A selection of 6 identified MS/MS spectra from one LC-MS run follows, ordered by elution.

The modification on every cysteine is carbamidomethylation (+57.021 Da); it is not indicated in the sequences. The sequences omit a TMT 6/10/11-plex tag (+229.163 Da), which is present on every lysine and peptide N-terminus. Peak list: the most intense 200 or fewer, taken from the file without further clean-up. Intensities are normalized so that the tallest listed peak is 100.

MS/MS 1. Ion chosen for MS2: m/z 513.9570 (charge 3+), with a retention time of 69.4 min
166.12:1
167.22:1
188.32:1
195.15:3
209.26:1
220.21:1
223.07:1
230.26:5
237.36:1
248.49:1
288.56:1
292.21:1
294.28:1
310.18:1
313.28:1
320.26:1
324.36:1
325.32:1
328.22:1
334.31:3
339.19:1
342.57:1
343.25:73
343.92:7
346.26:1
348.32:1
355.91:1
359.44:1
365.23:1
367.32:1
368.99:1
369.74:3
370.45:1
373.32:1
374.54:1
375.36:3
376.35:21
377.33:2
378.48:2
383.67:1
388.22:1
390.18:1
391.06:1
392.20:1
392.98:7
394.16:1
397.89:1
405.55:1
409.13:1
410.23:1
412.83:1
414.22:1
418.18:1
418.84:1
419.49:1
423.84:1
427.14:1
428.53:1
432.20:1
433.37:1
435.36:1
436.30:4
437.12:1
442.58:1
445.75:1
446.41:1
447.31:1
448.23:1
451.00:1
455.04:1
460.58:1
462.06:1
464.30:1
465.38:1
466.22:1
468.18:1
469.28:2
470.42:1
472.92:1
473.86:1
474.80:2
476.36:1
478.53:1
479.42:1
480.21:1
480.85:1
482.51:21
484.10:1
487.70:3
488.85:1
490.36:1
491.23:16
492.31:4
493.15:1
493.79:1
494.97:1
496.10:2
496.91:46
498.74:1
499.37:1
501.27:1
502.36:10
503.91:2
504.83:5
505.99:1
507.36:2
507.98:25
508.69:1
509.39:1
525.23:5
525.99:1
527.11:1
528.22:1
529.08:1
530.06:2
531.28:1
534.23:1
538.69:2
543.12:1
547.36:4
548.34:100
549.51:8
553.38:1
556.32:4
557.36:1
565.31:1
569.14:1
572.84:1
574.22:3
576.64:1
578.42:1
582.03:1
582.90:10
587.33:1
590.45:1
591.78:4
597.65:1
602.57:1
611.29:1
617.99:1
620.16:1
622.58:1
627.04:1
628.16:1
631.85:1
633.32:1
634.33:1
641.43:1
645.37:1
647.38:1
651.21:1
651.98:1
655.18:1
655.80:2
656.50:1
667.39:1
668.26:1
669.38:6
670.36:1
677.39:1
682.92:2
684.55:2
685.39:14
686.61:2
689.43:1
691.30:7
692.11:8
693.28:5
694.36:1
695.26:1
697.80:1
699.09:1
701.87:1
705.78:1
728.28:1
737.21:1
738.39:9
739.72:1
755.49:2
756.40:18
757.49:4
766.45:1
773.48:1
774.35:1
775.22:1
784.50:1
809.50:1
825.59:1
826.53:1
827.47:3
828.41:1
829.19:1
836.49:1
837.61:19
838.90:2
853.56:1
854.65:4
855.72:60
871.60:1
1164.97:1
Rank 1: YYLSVHGDK
Confidence in the match: 99%
Mods: only the fixed ones
Protein: Tenascin (PAPYR_951, A0ABQ8UT77)
Measured neutral mass: 1538.849 Da
Residues whose order the peaks leave open: Y1-Y2
Ions assigned: 376.35 is y1, 491.23 is y2, 548.34 is y3, 685.39 is y4, 343.25 is y4 2+, 392.98 is y5 2+, 436.30 is y6 2+, 556.32 is b2, 669.38 is b3, 756.40 is b4, 496.91 is b6 2+, 525.23 is b7 2+, 582.90 is b8 2+, 334.31 is y4-H2O 2+, 738.39 is b4-H2O, 369.74 is b4-H2O 2+, 507.98 is precursor-H2O 3+, 377.33 is y1 M+1, 492.31 is y2 M+1, 549.51 is y3 M+1, 557.36 is b2 M+1, 670.36 is b3 M+1, 757.49 is b4 M+1

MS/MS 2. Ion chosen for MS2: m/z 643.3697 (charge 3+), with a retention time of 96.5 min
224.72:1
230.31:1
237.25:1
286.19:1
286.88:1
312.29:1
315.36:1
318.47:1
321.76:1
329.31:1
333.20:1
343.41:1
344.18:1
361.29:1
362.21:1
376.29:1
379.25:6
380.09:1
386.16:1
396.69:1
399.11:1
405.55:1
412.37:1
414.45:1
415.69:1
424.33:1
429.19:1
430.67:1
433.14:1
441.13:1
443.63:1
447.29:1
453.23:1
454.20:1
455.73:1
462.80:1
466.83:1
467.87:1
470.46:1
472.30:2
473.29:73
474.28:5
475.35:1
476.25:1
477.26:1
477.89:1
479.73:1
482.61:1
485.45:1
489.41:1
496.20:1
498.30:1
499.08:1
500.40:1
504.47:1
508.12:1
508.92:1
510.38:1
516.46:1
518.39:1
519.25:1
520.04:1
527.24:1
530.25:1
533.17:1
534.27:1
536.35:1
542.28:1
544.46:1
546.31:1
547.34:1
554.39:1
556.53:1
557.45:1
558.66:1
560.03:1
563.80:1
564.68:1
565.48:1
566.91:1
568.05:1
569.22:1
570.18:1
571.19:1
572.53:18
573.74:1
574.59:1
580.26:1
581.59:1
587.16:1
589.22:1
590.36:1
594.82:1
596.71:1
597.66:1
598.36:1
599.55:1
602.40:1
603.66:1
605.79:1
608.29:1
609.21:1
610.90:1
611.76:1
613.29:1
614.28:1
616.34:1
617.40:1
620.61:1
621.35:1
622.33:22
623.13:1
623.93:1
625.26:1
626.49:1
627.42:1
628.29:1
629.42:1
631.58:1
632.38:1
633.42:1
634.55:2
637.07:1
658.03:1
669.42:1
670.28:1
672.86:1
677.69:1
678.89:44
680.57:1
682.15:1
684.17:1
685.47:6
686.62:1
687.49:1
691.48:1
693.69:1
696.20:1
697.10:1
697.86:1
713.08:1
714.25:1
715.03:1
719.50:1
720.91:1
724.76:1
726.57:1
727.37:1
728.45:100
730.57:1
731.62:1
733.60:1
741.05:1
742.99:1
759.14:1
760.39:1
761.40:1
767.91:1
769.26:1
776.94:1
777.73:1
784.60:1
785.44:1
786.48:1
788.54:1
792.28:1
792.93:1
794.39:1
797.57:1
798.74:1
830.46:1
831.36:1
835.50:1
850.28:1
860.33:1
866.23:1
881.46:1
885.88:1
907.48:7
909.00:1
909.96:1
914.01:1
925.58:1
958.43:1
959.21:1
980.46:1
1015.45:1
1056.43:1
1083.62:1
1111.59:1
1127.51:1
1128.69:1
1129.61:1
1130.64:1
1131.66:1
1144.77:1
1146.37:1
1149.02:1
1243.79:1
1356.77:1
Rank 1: VM[Oxidation]PADAQGEVLVPK
Confidence in the match: 90%
Mods: oxidation on M2
Protein: NADPH-dependent oxidoreductase (PAPYR_896, A0ABQ8UXJ1)
Measured neutral mass: 1927.087 Da
Residues whose order the peaks leave open: V1-V10, P13-K14
Ions assigned: 473.29 is y2, 572.53 is y3, 685.47 is y4, 622.33 is b10 2+, 728.45 is b12 2+, 474.28 is y2 M+1, 686.62 is y4 M+1

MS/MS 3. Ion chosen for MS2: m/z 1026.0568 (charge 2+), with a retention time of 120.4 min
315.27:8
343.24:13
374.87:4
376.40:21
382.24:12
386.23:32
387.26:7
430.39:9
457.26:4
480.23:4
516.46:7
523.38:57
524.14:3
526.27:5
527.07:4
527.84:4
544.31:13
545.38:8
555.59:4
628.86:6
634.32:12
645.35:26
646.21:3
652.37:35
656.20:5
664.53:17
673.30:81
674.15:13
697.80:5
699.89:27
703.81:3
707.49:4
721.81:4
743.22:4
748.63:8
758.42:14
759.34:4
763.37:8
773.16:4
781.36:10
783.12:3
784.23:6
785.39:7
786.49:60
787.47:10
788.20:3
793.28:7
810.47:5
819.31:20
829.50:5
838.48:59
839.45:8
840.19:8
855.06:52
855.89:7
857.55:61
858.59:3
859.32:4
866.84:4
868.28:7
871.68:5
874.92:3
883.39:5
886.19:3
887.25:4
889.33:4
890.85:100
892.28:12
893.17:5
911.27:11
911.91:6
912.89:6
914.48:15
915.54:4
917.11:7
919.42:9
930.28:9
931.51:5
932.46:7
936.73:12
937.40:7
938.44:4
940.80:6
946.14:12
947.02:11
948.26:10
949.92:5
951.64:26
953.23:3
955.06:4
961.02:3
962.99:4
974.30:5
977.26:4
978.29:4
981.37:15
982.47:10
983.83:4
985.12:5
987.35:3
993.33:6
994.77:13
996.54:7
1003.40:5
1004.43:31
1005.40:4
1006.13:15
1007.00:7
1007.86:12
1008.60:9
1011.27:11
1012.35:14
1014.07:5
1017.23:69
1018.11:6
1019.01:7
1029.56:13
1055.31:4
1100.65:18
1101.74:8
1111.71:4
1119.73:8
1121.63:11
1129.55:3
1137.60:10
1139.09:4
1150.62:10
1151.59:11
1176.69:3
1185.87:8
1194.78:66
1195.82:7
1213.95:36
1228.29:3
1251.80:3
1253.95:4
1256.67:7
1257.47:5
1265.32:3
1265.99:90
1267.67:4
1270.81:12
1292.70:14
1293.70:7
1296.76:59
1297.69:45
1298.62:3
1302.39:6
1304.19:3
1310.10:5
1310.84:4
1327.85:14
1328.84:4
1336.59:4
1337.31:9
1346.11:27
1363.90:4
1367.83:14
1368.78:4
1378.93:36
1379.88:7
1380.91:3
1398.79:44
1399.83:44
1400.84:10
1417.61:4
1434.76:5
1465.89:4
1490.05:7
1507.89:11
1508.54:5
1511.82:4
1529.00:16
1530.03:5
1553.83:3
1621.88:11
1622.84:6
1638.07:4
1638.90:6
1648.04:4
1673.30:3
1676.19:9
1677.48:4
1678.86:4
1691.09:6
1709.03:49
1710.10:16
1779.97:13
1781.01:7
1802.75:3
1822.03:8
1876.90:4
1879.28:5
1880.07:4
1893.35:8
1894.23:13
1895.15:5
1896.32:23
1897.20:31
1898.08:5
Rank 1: ISNEIAGDALGEEFK
Confidence in the match: 99%
Mods: only the fixed ones
Protein: 40S ribosomal protein S6 (PAPYR_10162, A0ABQ8UC79)
Measured neutral mass: 2050.099 Da
Residues whose order the peaks leave open: none
Ions assigned: 376.40 is y1, 523.38 is y2, 652.37 is y3, 781.36 is y4, 838.48 is y5, 951.64 is y6, 1137.60 is y8, 1194.78 is y9, 1265.99 is y10, 1378.93 is y11, 1507.89 is y12, 1621.88 is y13, 1709.03 is y14, 855.06 is y14 2+, 343.24 is b1, 430.39 is b2, 544.31 is b3, 673.30 is b4, 786.49 is b5, 857.55 is b6, 914.48 is b7, 1029.56 is b8, 1100.65 is b9, 1213.95 is b10, 1270.81 is b11, 1399.83 is b12, 1529.00 is b13, 1119.73 is y8-H2O, 1176.69 is y9-H2O, 1511.82 is b13-NH3, 315.27 is a1, 516.46 is a3, 645.35 is a4, 758.42 is a5, 829.50 is a6, 1017.23 is precursor-H2O 2+, 674.15 is b4 M+1, 787.47 is b5 M+1, 839.45 is y5 M+1, 858.59 is b6 M+1, 915.54 is b7 M+1, 1101.74 is b9 M+1, 1379.88 is y11 M+1, 1400.84 is b12 M+1, 1530.03 is b13 M+1, 1622.84 is y13 M+1, 1710.10 is y14 M+1

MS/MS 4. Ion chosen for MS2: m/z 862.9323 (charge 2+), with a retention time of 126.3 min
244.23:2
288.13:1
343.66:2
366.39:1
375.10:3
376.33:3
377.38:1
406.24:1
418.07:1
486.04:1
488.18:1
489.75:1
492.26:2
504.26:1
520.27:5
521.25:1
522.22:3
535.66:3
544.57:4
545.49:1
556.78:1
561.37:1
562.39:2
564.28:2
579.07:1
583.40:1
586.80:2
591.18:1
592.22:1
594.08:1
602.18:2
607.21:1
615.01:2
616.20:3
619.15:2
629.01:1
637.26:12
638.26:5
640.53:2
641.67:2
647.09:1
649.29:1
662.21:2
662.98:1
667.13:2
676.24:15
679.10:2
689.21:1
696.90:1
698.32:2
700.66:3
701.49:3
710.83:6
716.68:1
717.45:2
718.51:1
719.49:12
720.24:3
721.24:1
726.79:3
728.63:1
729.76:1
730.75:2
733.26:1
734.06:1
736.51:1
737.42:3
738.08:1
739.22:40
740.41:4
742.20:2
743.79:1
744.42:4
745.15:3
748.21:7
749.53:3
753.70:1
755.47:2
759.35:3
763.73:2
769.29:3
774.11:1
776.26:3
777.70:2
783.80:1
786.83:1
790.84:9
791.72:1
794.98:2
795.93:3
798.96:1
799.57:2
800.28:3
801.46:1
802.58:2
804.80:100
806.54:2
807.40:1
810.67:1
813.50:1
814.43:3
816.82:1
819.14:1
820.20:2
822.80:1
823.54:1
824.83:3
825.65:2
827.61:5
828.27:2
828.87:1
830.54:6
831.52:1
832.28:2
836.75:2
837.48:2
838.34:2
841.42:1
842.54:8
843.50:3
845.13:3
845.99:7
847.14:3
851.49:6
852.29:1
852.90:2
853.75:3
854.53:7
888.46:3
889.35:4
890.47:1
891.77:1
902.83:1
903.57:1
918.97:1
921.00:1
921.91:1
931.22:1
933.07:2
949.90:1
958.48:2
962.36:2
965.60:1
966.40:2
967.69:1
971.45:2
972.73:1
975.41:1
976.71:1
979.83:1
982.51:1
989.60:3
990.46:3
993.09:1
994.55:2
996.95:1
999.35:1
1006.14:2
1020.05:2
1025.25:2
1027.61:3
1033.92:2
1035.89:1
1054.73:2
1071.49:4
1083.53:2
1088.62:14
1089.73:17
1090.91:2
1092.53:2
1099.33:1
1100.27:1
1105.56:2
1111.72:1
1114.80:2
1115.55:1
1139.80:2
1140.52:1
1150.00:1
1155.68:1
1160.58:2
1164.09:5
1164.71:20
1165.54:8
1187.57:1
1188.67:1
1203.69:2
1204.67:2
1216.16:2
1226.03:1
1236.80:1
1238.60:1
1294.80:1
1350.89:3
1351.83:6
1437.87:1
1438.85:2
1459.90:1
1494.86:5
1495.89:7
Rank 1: EGAQEGSTVDFSGIV
Confidence in the match: 90%
Mods: only the fixed ones
Protein: Uncharacterized protein (PAPYR_1050, A0ABQ8UTF4)
Measured neutral mass: 1723.850 Da
Residues whose order the peaks leave open: E1-E5, G6-S7, S12-G13, I14-V15
Ions assigned: 522.22 is y5, 637.26 is y6, 837.48 is y8, 744.42 is b5, 888.46 is b7, 989.60 is b8, 1088.62 is b9, 1350.89 is b11, 1494.86 is b13, 971.45 is b8-H2O, 1071.49 is b9-NH3, 638.26 is y6 M+1

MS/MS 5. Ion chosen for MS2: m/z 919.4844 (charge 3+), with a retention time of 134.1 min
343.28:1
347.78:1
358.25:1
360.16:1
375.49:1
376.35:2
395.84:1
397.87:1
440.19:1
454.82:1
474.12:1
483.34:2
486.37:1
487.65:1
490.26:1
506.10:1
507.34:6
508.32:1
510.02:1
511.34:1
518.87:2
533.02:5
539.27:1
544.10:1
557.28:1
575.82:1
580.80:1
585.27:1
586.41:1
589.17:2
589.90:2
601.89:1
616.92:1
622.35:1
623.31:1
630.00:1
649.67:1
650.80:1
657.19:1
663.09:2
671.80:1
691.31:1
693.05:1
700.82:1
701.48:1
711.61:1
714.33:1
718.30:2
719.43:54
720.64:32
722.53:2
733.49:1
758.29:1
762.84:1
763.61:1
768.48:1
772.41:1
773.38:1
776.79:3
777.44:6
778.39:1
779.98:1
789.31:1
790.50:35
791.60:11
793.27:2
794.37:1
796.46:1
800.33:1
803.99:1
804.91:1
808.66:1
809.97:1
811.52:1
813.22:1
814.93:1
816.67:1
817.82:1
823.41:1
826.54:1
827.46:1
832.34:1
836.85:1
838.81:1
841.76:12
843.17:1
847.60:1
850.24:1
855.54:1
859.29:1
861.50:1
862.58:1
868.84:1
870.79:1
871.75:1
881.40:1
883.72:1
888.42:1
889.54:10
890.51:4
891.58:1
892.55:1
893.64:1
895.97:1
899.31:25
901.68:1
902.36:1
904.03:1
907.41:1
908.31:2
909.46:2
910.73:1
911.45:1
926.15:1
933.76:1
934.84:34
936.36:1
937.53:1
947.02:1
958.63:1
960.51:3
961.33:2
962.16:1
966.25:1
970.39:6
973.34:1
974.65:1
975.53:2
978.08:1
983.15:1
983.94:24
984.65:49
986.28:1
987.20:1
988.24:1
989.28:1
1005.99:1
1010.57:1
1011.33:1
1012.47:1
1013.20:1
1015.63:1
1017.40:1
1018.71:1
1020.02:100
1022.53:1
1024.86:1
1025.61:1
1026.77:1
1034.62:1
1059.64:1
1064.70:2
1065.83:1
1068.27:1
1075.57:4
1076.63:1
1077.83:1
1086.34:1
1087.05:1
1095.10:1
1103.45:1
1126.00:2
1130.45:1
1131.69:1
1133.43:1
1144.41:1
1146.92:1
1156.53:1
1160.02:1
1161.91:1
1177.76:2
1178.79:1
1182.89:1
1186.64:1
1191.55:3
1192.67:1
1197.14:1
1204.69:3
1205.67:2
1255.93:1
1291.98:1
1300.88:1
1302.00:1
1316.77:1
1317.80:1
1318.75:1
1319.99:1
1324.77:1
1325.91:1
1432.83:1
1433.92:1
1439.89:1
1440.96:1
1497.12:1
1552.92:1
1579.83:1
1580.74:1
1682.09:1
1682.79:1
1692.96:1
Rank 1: AGQVHADGVIFDIEDAVAPDMK
Confidence in the match: 99%
Mods: only the fixed ones
Protein: Citrate lyase alpha chain (PAPYR_9652, A0ABQ8U7X2)
Measured neutral mass: 2755.431 Da
Residues whose order the peaks leave open: A1-H5, A6-G8, I10-F11, D12-I13, P19-D20, M21-K22
Ions assigned: 507.34 is y2, 719.43 is y4, 790.50 is y5, 889.54 is y6, 960.51 is y7, 1075.57 is y8, 1204.69 is y9, 722.53 is b5, 483.34 is b8 2+, 533.02 is b9 2+, 663.09 is b11 2+, 776.79 is b13 2+, 841.76 is b14 2+, 899.31 is b15 2+, 934.84 is b16 2+, 983.94 is b17 2+, 1020.02 is b18 2+, 508.32 is y2 M+1, 791.60 is y5 M+1, 961.33 is y7 M+1, 1076.63 is y8 M+1, 1205.67 is y9 M+1

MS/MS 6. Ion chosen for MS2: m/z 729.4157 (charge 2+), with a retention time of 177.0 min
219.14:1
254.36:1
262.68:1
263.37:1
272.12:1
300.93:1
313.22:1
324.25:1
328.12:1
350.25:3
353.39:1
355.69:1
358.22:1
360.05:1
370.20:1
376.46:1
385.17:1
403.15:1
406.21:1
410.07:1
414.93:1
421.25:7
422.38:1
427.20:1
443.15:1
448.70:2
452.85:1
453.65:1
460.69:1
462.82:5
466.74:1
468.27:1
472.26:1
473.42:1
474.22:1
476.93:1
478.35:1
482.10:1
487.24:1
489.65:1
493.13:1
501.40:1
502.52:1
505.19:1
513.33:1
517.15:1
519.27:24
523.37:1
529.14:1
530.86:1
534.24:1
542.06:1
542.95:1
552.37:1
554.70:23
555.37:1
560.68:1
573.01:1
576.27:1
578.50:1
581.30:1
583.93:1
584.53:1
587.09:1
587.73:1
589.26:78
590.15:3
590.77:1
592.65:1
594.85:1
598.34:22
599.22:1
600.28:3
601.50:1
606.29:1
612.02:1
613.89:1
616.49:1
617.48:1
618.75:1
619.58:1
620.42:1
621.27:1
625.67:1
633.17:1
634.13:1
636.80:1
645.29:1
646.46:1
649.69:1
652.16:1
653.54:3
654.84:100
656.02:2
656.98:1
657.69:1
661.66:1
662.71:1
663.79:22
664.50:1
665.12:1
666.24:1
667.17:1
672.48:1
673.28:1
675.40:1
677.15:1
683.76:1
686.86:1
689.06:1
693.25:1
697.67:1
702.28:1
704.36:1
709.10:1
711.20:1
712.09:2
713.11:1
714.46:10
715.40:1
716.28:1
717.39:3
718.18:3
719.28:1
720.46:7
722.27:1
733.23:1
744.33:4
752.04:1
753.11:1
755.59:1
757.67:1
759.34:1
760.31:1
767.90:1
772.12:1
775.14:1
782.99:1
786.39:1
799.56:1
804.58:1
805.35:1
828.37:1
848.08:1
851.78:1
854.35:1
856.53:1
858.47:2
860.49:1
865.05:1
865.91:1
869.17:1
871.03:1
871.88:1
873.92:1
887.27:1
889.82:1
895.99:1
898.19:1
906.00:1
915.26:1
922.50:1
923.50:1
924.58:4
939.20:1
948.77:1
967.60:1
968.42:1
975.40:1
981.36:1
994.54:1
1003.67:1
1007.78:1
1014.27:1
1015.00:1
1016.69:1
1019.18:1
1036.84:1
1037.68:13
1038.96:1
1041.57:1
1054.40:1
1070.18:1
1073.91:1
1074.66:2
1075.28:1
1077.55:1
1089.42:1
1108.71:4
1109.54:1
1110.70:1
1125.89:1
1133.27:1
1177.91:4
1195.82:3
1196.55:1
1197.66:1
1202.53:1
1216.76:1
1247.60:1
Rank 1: ADAINPLIASML
Confidence in the match: 90%
Mods: only the fixed ones
Protein: 60S ribosomal protein L7 (PAPYR_6524, A0ABQ8UI34)
Measured neutral mass: 1456.817 Da
Residues whose order the peaks leave open: A1-I4, P6-L7, M11-L12
Ions assigned: 350.25 is y3, 421.25 is y4, 600.28 is b4, 714.46 is b5, 924.58 is b7, 1037.68 is b8, 1108.71 is b9, 1195.82 is b10, 720.46 is precursor-H2O 2+, 422.38 is y4 M+1, 715.40 is b5 M+1, 1109.54 is b9 M+1

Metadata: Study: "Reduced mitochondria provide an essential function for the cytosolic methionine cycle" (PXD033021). Sample source (organism): Paratrimastix pyriformis. The sample: material: cells; tmt channels: differential centrifugation subcellular fractions (LOPIT). Peptides were produced with trypsin as the protease. Which instrument and fragmentation? Orbitrap Fusion and CID. MS2 resolution: low (0.5 m/z tolerance).